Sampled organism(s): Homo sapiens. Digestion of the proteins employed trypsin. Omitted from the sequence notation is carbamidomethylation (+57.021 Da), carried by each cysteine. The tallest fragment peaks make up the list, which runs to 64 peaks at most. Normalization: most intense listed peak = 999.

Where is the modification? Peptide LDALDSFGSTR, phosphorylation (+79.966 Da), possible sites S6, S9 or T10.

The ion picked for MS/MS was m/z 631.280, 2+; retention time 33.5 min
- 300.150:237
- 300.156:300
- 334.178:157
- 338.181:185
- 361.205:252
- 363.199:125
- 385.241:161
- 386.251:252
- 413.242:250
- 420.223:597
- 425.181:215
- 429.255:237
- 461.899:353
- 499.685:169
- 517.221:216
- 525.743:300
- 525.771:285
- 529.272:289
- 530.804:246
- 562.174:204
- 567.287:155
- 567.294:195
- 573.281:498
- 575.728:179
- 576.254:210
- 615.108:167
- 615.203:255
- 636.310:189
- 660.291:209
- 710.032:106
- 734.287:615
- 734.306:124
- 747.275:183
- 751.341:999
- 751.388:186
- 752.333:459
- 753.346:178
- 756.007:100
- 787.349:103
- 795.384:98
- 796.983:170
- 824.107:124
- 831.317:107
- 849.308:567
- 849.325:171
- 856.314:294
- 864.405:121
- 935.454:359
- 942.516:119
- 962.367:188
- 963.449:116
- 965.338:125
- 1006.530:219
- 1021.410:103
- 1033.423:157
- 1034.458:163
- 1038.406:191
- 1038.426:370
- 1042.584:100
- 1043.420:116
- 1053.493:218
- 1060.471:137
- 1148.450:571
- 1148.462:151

So it is S6: LDALDS(ph)FGSTR. Ion(s) y3+ at 363.199, y4+ at 420.223 and y5+ at 567.287: match for S6, no match for S9. Agreement with y3+ at 363.199, y4+ at 420.223 and y5+ at 567.287 is found for S6 but not for T10.

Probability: 99%
Ions assigned:
* 363.199 = y3+
* 420.223 = y4+
* 567.287 = y5+
* 734.287 = y6+
* 849.308 = y7+
* 517.221 = y9++
* 1148.462 = y10+
* 300.156 = b3+
* 413.242 = b4+
* 636.310 = y6-H3PO4+
* 751.341 = y7-H3PO4+
* 935.454 = y9-H3PO4+
* 525.743 = y10-H3PO4++